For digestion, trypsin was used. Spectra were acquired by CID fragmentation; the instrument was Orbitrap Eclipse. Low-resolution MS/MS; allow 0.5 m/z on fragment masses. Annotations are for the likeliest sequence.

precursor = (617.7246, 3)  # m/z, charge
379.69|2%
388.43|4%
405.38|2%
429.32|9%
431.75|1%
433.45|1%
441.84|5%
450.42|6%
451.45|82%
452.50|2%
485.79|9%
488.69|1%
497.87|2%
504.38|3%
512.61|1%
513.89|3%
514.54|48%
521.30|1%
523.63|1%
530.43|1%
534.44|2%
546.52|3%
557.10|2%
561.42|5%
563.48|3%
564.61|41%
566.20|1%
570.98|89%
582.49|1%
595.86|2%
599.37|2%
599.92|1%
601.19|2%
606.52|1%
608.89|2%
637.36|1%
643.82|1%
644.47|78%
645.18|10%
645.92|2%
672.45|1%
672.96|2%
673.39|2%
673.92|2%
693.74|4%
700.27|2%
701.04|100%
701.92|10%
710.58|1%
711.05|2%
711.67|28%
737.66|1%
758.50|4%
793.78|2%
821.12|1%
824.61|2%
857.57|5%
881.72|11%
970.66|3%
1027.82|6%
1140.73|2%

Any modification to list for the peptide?
Yes, list a TMTpro tag on the N-terminus and a TMTpro tag on K12.

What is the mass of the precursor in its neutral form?
1850.152 Da. Working: subtract the proton mass 1.00728 from the m/z, then multiply by 3.

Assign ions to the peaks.
mz,ion
451.45,y1
564.61,y2
711.67,y3
824.61,y4
881.72,y5
497.87,y6++
758.50,b5
857.57,b6
429.32,b6++
970.66,b7
485.79,b7++
1027.82,b8
514.54,b8++
570.98,b9++
644.47,b10++
701.04,b11++
452.50,y1 13C

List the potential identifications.
(+304.21)-PDGLAVLGIFLK(+304.21)
Estimated confidence: 0.99

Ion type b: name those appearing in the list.
b5, b6, b7, b8, b9, b10 and b11.

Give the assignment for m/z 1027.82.
The peak at m/z 1027.82 comes from b8, that is, the first 8 residues (PDGLAVLG), charge 1+.